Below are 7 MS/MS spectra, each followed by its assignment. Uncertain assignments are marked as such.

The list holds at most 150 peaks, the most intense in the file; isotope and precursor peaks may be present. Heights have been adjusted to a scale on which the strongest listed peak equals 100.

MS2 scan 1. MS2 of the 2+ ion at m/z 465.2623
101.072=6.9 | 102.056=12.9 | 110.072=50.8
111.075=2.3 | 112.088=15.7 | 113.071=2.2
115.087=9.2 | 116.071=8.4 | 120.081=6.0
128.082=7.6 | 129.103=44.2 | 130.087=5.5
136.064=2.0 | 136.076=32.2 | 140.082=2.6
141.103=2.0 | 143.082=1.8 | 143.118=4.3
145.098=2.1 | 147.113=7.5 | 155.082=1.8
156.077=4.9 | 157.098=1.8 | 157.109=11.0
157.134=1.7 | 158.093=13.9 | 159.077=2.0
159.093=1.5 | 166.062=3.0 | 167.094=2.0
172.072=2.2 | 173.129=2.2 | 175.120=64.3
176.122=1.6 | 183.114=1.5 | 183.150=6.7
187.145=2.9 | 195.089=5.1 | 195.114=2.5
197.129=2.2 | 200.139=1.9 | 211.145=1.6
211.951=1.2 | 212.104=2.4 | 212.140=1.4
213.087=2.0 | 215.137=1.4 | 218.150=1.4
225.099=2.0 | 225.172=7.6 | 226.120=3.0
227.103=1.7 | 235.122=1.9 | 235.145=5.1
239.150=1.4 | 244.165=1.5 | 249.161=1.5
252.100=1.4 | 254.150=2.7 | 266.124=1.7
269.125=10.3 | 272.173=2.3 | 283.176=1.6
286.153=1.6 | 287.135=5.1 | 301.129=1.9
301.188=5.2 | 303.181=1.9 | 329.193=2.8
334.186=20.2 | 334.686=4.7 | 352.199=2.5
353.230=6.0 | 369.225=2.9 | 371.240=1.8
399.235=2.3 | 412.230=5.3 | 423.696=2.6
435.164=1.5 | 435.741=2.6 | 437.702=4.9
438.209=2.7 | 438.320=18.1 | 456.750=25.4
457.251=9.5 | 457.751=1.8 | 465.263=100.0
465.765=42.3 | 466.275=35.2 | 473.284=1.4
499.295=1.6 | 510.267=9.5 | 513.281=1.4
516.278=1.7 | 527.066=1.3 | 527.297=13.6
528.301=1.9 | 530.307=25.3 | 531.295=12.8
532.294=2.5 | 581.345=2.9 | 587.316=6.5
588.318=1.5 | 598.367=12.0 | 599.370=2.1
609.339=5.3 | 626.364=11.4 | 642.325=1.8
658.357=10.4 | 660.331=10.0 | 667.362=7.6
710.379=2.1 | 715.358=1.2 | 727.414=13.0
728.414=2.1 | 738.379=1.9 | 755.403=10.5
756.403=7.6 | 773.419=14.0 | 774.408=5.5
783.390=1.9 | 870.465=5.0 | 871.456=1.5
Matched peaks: y1 +R = 175.120, y5 = 531.295, y6 +E = 660.331, y7 +L = 773.419, b3 +RLE = 399.235, b5 +AG = 527.297, b6 +V = 626.364, b7 +E = 755.403, y1-H2O = 157.109, y1-NH3 = 158.093, y2-H2O = 286.153, y2-NH3 = 287.135, y5-H2O = 513.281, y6-H2O = 642.325, b5-NH3 = 510.267, b6-NH3 = 609.339, b7-NH3 = 738.379, a3 = 371.240, a6 = 598.367, a7 = 727.414, prec-NH3²⁺ = 456.750, prec²⁺ = 465.263, imm E = 102.056, imm R-NH3 = 112.088, y1 M+1 = 176.122, prec-NH3²⁺ M+1 = 457.251, prec-NH3²⁺ M+2 = 457.751, prec²⁺ M+1 = 465.765, b5 M+1 = 528.301, y5 M+1 = 532.294, a6 M+1 = 599.370, a7 M+1 = 728.414, b7 M+1 = 756.403
Best hit: RLEAGVER
Probability correct: 99%
Modified residues: none
Measured neutral mass: 928.510 Da

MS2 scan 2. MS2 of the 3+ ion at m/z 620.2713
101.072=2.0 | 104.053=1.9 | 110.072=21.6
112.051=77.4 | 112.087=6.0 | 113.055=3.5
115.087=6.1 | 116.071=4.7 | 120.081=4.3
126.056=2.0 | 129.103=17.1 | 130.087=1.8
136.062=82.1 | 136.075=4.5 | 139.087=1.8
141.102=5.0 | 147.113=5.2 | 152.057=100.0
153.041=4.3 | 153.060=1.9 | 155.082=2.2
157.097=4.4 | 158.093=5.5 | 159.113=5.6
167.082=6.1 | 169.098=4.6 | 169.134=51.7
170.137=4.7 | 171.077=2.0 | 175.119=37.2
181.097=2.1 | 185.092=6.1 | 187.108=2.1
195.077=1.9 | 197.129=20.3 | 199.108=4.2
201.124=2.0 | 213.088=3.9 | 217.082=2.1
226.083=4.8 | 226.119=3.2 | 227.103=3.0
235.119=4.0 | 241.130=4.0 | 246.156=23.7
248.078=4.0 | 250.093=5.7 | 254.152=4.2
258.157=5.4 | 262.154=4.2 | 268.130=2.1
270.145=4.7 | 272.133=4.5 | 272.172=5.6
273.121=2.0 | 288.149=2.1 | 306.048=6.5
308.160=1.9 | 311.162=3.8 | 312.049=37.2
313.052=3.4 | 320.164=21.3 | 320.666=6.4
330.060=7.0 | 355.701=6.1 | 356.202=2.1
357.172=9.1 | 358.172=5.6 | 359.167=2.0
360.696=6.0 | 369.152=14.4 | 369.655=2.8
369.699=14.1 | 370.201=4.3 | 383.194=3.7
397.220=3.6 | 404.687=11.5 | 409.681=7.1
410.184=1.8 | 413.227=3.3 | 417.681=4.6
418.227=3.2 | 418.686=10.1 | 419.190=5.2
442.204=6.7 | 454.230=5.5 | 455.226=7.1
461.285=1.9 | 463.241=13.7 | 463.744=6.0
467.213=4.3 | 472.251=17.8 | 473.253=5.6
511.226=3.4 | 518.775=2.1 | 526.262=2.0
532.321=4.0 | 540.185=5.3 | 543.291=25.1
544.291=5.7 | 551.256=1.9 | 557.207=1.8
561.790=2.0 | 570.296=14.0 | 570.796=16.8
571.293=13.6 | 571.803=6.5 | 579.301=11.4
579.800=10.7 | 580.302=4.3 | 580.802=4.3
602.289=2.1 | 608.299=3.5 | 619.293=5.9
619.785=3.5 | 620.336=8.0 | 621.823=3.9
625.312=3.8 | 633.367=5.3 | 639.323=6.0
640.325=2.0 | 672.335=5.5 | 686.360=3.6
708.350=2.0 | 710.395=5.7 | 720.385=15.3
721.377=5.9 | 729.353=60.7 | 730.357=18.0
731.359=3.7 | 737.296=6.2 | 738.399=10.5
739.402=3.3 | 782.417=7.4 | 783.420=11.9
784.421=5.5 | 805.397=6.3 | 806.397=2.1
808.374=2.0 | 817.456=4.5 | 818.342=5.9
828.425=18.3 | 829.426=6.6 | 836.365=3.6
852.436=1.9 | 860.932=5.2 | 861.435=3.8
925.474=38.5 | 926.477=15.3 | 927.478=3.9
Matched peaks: y1 +R = 175.119, y2 +A = 246.156, y4 +PE = 472.251, y5 +A = 543.291, y6 +E = 672.335, y7 +G = 729.353, y8 +V = 828.425, y9 +P = 925.474, y9²⁺ = 463.241, b2 +TR = 258.157, b4 +S(ph)D = 540.185, y1-NH3 = 158.093, y4-NH3 = 455.226, y5-NH3 = 526.262, y9-H2O²⁺ = 454.230, b2-NH3 = 241.130, b4-H3PO4 = 442.204, b6-H3PO4 = 737.296, b6-H3PO4²⁺ = 369.152, b7-H3PO4 = 836.365, b7-H3PO4²⁺ = 418.686, b8-H3PO4²⁺ = 467.213, internal PVG = 254.152, internal PVGE = 383.194, imm R-NH3 = 112.087, b6-H3PO4²⁺ M+1 = 369.655, b7-H3PO4²⁺ M+1 = 419.190, y9²⁺ M+1 = 463.744, y4 M+1 = 473.253, y5 M+1 = 544.291, y7 M+1 = 730.357, y7 M+2 = 731.359, y8 M+1 = 829.426, y9 M+1 = 926.477, y9 M+2 = 927.478
Best hit: TRS(ph)DS(ph)KVPVGEAPEAR
Probability correct: 85%
Modified residues: phosphorylation on S3 and phosphorylation on S5
Measured neutral mass: 1857.792 Da

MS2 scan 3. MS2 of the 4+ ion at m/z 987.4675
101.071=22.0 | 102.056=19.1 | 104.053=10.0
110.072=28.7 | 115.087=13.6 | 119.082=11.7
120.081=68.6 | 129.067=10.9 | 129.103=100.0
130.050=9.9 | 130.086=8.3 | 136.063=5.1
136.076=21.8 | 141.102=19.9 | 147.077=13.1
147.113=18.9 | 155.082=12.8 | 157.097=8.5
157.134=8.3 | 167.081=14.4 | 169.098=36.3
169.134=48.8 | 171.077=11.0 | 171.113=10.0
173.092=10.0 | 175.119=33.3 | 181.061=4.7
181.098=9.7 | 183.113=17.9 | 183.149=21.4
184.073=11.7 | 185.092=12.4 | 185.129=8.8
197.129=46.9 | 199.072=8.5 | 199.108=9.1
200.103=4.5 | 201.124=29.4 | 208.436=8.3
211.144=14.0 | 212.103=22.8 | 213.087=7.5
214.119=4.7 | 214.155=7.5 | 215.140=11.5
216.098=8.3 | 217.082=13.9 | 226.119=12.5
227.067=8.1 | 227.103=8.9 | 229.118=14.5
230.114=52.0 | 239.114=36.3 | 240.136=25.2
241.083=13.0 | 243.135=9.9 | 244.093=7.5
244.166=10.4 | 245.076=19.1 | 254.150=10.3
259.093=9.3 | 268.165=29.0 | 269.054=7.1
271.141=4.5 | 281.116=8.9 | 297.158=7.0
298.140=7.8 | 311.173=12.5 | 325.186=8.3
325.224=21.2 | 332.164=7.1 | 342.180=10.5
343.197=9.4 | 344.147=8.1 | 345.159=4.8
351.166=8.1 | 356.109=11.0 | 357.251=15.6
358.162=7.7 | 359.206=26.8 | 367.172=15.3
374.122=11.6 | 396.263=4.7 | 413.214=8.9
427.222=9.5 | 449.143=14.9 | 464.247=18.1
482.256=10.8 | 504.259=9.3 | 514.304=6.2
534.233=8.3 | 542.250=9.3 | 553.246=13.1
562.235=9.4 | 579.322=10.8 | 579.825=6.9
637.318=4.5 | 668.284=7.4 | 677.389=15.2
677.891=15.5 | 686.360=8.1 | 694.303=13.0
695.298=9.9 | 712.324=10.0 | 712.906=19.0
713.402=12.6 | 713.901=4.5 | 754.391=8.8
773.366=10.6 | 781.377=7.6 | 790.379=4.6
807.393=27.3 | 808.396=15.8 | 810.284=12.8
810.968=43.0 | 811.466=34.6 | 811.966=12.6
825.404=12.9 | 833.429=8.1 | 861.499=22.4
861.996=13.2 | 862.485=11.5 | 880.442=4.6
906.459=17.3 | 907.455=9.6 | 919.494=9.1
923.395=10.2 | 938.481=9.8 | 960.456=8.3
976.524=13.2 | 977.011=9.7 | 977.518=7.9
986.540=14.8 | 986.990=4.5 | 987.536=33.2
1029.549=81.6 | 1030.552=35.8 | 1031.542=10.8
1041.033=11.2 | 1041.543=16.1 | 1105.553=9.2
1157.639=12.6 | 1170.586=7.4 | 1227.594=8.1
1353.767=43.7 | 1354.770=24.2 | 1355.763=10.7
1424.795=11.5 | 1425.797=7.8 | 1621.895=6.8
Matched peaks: y1 +R = 175.119, y3 +PS = 359.206, y6 +NNV = 686.360, y7 +F = 833.429, y9 +PV = 1029.549, y10 +K = 1157.639, y10²⁺ = 579.322, y12 +PV = 1353.767, y12²⁺ = 677.389, y13 +A = 1424.795, y13²⁺ = 712.906, y15²⁺ +PV = 810.968, y16²⁺ +T = 861.499, y18²⁺ +DD = 976.524, y19²⁺ +E = 1041.033, y20²⁺ +E = 1105.553, y22²⁺ +DE = 1227.594, b2 +TS(ph) = 269.054, b7 = 810.284, b8 +I = 923.395, y3-NH3 = 342.180, b2-H3PO4 = 171.077, b4-H2O = 449.143, b5-H3PO4 = 482.256, b5-H2O = 562.235, b7-H3PO4 = 712.324, b8-H3PO4 = 825.404, internal PVA = 268.165, internal NVP = 311.173, internal TQL-H2O = 325.186, internal PVK = 325.224, internal TQL = 343.197, internal IDD = 344.147, internal EDE-H2O = 356.109, internal LED = 358.162, internal EDE = 374.122, internal APVK = 396.263, internal PTID = 427.222, internal PTIDD = 542.250, imm Q = 101.071, imm E = 102.056, imm F = 120.081, y10²⁺ M+1 = 579.825, y12²⁺ M+1 = 677.891, y13²⁺ M+1 = 713.402, y13²⁺ M+2 = 713.901, y15²⁺ M+1 = 811.466, y15²⁺ M+2 = 811.966, y16²⁺ M+1 = 861.996, y9 M+1 = 1030.552, y19²⁺ M+1 = 1041.543, y12 M+1 = 1354.770, y12 M+2 = 1355.763, y13 M+1 = 1425.797
Best hit: TS(ph)PTIDDIVTQLEDEEEDDTPVAPVKPVFNNVPSR
Probability correct: 75%
Alternatives: T(ph)SPTIDDIVTQLEDEEEDDTPVAPVKPVFNNVPSR (prob. 10%)
Localization is not certain.
Measured neutral mass: 3945.841 Da

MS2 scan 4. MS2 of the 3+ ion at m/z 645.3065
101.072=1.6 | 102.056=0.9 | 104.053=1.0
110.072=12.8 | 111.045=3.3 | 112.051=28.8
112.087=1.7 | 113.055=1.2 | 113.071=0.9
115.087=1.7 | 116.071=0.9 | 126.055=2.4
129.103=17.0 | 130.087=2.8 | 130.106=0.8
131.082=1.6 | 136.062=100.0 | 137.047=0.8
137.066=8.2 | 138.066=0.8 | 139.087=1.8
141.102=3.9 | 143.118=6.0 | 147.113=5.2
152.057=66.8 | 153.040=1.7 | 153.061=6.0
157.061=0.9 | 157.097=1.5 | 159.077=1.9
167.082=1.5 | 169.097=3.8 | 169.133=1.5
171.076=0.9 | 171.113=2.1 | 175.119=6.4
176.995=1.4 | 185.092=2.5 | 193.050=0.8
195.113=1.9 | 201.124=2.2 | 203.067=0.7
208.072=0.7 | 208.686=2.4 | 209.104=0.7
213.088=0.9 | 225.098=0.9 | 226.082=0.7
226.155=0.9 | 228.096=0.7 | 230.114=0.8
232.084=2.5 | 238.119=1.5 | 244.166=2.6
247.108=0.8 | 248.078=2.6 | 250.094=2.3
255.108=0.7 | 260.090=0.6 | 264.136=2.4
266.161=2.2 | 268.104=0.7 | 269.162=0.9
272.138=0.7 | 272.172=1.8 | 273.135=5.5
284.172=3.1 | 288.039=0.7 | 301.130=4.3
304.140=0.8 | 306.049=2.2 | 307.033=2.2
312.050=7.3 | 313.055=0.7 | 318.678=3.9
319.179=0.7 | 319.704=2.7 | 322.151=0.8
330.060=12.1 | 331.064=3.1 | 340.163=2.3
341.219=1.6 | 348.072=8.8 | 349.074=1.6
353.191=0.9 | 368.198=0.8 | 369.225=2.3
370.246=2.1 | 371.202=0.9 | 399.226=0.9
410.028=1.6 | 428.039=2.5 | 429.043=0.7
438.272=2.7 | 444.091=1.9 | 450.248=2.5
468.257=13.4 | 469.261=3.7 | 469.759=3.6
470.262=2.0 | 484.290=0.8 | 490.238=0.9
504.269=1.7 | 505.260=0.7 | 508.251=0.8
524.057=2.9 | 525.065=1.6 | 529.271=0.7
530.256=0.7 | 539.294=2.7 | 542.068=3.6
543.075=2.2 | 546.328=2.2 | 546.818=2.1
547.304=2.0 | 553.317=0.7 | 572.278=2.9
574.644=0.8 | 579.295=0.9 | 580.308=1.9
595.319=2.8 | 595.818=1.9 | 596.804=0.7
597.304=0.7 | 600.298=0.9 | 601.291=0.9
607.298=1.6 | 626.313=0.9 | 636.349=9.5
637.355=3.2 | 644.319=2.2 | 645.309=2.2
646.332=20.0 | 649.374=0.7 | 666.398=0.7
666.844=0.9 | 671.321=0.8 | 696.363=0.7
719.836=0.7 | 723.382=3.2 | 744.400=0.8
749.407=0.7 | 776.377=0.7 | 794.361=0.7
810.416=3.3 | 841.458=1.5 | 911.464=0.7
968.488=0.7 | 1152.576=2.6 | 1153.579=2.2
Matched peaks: y1 +K = 147.113, y2 +H = 284.172, y3 +S = 371.202, y4 +P = 468.257, y5 +A = 539.294, y6 +P = 636.349, y6²⁺ = 318.678, y7 +S = 723.382, y8 +S = 810.416, y9 +T = 911.464, y10 +G = 968.488, b2 +GL = 171.113, b4 +KA = 370.246, b5 +N = 484.290, y1-H2O = 129.103, y1-NH3 = 130.087, y2-H2O = 266.161, y3-H2O = 353.191, y4-H2O = 450.248, b3-H2O²⁺ = 141.102, b7-H3PO4 = 666.398, a2 = 143.118, prec³⁺ = 645.309, imm H = 110.072, y1-H2O M+1 = 130.106, y6²⁺ M+1 = 319.179, y4 M+1 = 469.261, y4 M+2 = 470.262, y6 M+1 = 637.355
Best hit: GLKANS(ph)ISDGTSSPAPSHK
Probability correct: 40%
Alternatives: GLKANSIS(ph)DGTSSPAPSHK (prob. 40%); GLKANSISDGT(ph)SSPAPSHK (prob. 15%)
Localization is not certain.
Measured neutral mass: 1932.898 Da

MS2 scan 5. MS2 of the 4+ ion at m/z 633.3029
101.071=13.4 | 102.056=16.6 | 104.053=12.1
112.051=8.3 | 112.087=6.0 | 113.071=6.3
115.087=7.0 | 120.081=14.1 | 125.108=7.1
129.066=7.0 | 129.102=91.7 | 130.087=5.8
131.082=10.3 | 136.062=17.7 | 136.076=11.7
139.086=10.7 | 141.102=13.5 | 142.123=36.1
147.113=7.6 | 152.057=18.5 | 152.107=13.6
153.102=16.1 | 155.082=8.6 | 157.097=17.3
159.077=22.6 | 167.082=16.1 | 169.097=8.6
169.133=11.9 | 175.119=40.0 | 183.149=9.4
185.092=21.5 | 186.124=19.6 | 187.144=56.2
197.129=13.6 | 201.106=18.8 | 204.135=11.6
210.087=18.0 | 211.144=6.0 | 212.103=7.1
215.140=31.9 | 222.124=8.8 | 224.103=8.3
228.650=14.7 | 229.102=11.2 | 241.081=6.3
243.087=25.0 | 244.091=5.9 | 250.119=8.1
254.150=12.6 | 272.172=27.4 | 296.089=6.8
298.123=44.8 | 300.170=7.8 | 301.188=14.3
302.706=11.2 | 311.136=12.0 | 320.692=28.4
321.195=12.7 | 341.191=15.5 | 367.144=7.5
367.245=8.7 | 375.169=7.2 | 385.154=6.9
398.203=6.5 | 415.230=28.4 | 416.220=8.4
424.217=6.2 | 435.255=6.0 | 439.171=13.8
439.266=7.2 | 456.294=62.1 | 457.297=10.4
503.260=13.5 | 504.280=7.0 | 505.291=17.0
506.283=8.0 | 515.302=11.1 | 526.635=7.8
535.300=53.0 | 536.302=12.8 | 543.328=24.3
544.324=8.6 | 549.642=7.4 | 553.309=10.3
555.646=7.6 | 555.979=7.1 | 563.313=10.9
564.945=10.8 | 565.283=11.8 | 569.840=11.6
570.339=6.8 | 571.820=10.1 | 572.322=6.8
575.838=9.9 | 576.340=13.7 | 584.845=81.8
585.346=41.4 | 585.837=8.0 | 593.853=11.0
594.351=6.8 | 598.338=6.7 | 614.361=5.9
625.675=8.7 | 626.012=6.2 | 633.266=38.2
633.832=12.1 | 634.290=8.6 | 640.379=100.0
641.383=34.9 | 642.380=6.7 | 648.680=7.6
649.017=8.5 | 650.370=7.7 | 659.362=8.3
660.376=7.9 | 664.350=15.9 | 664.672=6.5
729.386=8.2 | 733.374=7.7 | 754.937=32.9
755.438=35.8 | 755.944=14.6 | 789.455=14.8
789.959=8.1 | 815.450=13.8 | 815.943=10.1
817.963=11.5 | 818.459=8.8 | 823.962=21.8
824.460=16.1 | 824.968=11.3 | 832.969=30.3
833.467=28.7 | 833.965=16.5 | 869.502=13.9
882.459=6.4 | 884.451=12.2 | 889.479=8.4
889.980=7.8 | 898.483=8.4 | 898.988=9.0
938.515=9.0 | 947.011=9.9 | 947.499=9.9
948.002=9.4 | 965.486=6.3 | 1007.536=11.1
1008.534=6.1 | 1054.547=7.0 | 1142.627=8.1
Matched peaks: y1 +R = 175.119, y4 +PLA = 456.294, y4²⁺ = 228.650, y5 +S = 543.328, y6 +P = 640.379, y6²⁺ = 320.692, y11 = 1142.627, y11²⁺ = 571.820, y14²⁺ +PIR = 754.937, b2 +LT = 215.140, y4-NH3 = 439.266, y11-NH3²⁺ = 563.313, y15-H3PO4²⁺ = 789.455, y16-H3PO4²⁺ = 832.969, y17-H3PO4²⁺ = 898.483, y18-H3PO4²⁺ = 947.011, b2-H2O = 197.129, b3-H2O = 254.150, a2 = 187.144, internal PIR = 367.245, internal PGYG = 375.169, internal PGYGK = 503.260, imm M = 104.053, imm R-NH3 = 112.087, imm Y = 136.076, y6²⁺ M+1 = 321.195, y4 M+1 = 457.297, y11²⁺ M+1 = 572.322, y6 M+1 = 641.383, y14²⁺ M+1 = 755.438, y14²⁺ M+2 = 755.944, y15-H3PO4²⁺ M+1 = 789.959, y16-H3PO4²⁺ M+1 = 833.467, y16-H3PO4²⁺ M+2 = 833.965, y17-H3PO4²⁺ M+1 = 898.988
Best hit: LTGTS(ph)PMSS(ph)PIRPGYGKPSPLAR
Probability correct: 85%
Alternatives: LTGT(ph)SPMSS(ph)PIRPGYGKPSPLAR (prob. 10%)
Localization is not certain.
Modified residues: phosphorylation on S5 and phosphorylation on S9
Measured neutral mass: 2529.182 Da

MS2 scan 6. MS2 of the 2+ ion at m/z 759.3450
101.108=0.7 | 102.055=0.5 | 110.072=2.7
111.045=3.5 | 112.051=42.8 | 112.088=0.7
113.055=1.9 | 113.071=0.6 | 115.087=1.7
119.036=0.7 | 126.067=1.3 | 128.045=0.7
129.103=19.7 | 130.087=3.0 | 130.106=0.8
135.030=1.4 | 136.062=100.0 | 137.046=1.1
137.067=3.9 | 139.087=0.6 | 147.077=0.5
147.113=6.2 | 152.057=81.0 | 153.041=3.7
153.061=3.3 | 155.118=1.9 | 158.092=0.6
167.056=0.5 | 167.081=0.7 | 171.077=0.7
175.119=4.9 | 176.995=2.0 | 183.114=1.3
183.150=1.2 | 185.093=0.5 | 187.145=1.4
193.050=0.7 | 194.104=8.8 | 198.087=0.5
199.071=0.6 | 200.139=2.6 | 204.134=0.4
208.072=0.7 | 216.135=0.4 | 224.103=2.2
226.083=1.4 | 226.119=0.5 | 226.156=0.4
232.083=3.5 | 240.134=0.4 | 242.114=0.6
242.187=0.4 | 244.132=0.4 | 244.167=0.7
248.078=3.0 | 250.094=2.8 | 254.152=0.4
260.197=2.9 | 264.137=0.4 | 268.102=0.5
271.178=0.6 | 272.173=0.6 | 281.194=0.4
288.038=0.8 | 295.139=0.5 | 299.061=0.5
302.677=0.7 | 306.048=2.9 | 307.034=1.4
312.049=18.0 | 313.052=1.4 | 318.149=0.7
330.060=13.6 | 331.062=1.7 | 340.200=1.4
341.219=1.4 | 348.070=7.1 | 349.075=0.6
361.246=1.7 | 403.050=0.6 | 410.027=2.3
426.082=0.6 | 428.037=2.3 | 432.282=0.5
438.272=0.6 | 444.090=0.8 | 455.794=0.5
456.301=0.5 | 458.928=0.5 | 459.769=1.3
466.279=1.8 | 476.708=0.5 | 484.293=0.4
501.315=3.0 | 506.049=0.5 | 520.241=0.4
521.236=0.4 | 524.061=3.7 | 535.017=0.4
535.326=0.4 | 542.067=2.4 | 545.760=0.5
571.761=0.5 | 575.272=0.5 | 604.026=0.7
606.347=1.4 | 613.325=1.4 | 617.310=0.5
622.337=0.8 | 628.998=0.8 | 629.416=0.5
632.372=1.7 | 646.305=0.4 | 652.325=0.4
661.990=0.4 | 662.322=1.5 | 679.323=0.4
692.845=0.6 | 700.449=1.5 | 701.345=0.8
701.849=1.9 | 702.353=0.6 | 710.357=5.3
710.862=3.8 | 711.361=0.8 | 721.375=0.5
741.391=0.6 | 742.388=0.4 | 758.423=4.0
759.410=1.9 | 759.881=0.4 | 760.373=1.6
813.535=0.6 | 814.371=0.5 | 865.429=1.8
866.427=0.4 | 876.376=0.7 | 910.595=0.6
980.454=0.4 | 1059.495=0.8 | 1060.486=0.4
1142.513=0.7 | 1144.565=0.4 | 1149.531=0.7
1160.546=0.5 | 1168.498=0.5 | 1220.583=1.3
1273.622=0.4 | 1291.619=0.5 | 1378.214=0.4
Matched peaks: y1 +K = 147.113, y2 +L = 260.197, y3 +T = 361.246, y4 +A = 432.282, y6 +SS = 606.347, y7 +D = 721.375, y9 +GS = 865.429, b2 +KA = 200.139, b3 +A = 271.178, y1-H2O = 129.103, y1-NH3 = 130.087, y2-H2O = 242.187, y12-H3PO4 = 1149.531, y12-H3PO4²⁺ = 575.272, y13-H3PO4 = 1220.583, y14-H3PO4 = 1291.619, y14-H3PO4²⁺ = 646.305, b2-NH3 = 183.114, b3-NH3 = 254.152, b4-H3PO4 = 340.200, b9-H3PO4 = 814.371, a1 = 101.108, prec-H3PO4²⁺ = 710.357, y1-H2O M+1 = 130.106, prec-H3PO4²⁺ M+1 = 710.862, prec-H3PO4²⁺ M+2 = 711.361, y9 M+1 = 866.427
Best hit: KAAS(ph)TNGSDSSATLK
Probability correct: 70%
Alternatives: KAAST(ph)NGSDSSATLK (prob. 20%)
Localization is not certain.
Measured neutral mass: 1516.675 Da

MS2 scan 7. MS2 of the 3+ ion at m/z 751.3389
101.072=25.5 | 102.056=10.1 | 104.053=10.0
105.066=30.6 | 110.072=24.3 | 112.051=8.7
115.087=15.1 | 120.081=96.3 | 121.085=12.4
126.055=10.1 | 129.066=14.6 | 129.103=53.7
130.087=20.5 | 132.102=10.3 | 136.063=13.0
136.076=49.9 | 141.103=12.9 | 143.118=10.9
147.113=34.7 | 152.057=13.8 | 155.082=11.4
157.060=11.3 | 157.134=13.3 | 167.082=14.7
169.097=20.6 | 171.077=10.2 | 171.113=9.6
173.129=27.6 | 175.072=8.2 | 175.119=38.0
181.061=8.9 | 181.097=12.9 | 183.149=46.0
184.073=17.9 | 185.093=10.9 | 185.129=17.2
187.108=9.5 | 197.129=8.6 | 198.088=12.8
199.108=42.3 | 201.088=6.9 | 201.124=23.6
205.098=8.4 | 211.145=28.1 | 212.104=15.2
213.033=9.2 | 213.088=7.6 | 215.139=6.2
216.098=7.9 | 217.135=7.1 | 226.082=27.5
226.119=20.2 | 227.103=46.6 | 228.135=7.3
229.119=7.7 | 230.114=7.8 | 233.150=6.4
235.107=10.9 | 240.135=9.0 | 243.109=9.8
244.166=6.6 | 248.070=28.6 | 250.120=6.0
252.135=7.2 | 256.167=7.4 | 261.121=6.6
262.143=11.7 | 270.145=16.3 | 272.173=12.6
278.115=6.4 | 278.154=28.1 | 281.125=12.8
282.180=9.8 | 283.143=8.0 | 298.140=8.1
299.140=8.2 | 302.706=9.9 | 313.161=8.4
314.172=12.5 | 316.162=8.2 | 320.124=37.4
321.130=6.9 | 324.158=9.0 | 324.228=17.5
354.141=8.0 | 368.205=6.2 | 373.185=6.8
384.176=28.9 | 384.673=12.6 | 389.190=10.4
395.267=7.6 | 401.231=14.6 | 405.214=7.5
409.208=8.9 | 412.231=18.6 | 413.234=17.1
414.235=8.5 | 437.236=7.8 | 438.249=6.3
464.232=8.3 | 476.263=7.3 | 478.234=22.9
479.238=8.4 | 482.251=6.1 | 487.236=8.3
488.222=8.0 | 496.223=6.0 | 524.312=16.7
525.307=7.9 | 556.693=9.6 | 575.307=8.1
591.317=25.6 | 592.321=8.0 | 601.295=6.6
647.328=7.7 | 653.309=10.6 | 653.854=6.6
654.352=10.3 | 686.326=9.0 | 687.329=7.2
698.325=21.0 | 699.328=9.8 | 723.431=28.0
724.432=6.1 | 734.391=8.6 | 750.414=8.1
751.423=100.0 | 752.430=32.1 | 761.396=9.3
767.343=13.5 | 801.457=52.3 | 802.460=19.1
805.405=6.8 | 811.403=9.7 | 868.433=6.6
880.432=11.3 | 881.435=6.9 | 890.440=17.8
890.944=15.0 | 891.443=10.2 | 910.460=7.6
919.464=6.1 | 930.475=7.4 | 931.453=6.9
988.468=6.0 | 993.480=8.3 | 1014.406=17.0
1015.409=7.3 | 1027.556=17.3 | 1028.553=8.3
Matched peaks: y1 +K = 147.113, y2 +M = 278.154, y4 +AE = 478.234, y5 +I = 591.317, y7 +PI = 801.457, y7²⁺ = 401.231, y9 +PE = 1027.556, b2 +SC(cam) = 248.070, b9²⁺ = 556.693, y1-H2O = 129.103, y1-NH3 = 130.087, y3-H2O = 389.190, b9-H3PO4 = 1014.406, imm E = 102.056, imm M = 104.053, y4 M+1 = 479.238, y5 M+1 = 592.321, y7 M+1 = 802.460, b9-H3PO4 M+1 = 1015.409, y9 M+1 = 1028.553
Best hit: SC(cam)S(ph)PNNRTDIPEPIIAEMK
Probability correct: 80%
Alternatives: SC(cam)SPNNRT(ph)DIPEPIIAEMK (prob. 5%)
Localization is not certain.
Measured neutral mass: 2250.995 Da

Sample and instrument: The biological source of the sample is Neurospora crassa. Proteolysis was carried out with trypsin. The mass spectrometer used for acquisition was Q Exactive.